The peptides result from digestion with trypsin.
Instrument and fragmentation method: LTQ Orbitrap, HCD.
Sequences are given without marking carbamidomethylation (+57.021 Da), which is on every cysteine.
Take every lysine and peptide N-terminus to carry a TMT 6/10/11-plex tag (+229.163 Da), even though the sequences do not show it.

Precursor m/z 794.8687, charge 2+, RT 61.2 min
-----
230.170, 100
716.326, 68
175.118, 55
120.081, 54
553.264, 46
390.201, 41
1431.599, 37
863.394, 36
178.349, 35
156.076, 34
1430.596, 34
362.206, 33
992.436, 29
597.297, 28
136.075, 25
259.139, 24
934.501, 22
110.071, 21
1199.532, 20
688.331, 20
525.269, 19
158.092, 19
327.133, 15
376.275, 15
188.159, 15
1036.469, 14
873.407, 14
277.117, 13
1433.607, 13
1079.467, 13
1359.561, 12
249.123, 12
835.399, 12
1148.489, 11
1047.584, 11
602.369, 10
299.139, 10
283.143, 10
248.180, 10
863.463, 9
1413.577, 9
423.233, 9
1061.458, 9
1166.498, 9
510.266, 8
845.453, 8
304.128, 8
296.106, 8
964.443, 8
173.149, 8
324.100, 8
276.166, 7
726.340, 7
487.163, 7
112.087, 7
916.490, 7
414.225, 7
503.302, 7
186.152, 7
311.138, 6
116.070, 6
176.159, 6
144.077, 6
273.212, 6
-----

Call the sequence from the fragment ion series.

The precursor is at m/z 794.8687, its charge is 2+, and its neutral mass is 1587.723 Da.

y ladder as read from the C-terminus, with water plus a proton (19.018) as the base:
y1 175.118: +156.100 = R
y2 276.166: +101.048 = T
y3 423.233: +147.067 = F
y4 510.266: +87.033 = S
y5 597.297: +87.031 = S
y6 726.340: +129.043 = E
y7 873.407: +147.067 = F
y8 1036.469: +163.062 = Y
y9 1199.532: +163.063 = Y
Final y -> MH+: 389.20 = C(+57.02) with the terminal +229.16

b series, N-terminal end first, starting from the mass of a proton (1.007):
b1 390.201: +389.194 = C(+57.02) with the terminal +229.16
b2 553.264: +163.063 = Y
b3 716.326: +163.062 = Y
b4 863.394: +147.068 = F
b5 992.436: +129.042 = E
b6 1079.467: +87.031 = S
b7 1166.498: +87.031 = S
From the final b ion to the full peptide (MH+, water subtracted): 404.22 = a stretch that the mass alone does not identify

The matching sequence is CYYFESSFTR, which has a calculated mass of 1587.723 Da.

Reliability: 99%
Labelled peaks:
| m/z | ion |
|---|---|
| 112.087 | R-NH3 immonium |
| 120.081 | F immonium |
| 136.075 | Y immonium |
| 158.092 | y1-NH3 |
| 175.118 | y1 |
| 230.170 | intact tag |
| 249.123 | int FT |
| 259.139 | y2-NH3 |
| 276.166 | y2 |
| 277.117 | int FE |
| 283.143 | int YF-CO |
| 299.139 | int YY-CO |
| 311.138 | int YF |
| 327.133 | int YY |
| 362.206 | a1 |
| 390.201 | b1 |
| 423.233 | y3 |
| 510.266 | y4 |
| 525.269 | a2 |
| 553.264 | b2 |
| 597.297 | y5 |
| 688.331 | a3 |
| 716.326 | b3 |
| 726.340 | y6 |
| 835.399 | a4 |
| 863.394 | b4 |
| 873.407 | y7 |
| 964.443 | a5 |
| 992.436 | b5 |
| 1036.469 | y8 |
| 1061.458 | b6-H2O |
| 1079.467 | b6 |
| 1148.489 | b7-H2O |
| 1166.498 | b7 |
| 1199.532 | y9 |